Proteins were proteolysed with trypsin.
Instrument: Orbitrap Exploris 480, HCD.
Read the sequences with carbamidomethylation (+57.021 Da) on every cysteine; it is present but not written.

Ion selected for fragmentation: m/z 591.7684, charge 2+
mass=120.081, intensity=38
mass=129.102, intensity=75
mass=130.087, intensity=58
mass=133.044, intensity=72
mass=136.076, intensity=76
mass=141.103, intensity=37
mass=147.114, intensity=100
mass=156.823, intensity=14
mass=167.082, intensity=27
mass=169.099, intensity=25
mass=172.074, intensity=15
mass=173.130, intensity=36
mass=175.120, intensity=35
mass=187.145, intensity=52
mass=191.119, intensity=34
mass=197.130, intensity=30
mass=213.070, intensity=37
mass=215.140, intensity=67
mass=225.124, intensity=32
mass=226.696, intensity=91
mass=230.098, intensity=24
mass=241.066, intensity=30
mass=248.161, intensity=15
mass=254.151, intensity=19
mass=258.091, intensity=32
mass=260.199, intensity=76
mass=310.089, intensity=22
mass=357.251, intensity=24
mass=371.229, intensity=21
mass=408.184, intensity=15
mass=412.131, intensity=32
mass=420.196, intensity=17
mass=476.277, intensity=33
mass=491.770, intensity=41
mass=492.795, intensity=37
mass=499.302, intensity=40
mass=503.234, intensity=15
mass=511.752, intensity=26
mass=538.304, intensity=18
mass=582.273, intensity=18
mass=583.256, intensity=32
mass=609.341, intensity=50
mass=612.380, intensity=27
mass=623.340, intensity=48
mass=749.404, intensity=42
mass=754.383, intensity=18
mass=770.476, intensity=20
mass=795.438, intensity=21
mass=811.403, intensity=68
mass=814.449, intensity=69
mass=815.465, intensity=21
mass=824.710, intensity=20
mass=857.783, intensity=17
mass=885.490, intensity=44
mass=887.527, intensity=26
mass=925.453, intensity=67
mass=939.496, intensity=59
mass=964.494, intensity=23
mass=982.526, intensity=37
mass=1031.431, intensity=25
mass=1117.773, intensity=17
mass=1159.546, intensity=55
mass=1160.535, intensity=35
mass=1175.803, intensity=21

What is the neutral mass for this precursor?
That works out to 1181.522 Da: (m/z − 1.00728) × 2.

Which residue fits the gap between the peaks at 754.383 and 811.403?
The gap is 57.020, which matches glycine (G), residue mass 57.021.

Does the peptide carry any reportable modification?
The answer is no.

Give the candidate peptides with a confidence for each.
CPNGMFSEIK
Posterior probability: 99%

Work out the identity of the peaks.
147.114 = y1, 260.199 = y2, 129.102 = y1-H2O, 133.044 = a1, 811.403 = y7, 925.453 = y8, 130.087 = y1-NH3, 623.340 = y5, 120.081 = immonium F, 476.277 = y4, 412.131 = b4-NH3, 258.091 = b2, 583.256 = p-NH3++, 511.752 = y9++, 230.098 = a2, 371.229 = y3-H2O, 754.383 = y6, 503.234 = y9-NH3++

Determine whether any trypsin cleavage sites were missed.
Zero.

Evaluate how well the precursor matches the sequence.
Computed m/z 591.7677, giving +1.1 ppm error.

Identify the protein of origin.
DNA ligase 3 (LIG3, P49916), residues 499 to 508.

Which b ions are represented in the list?
b2.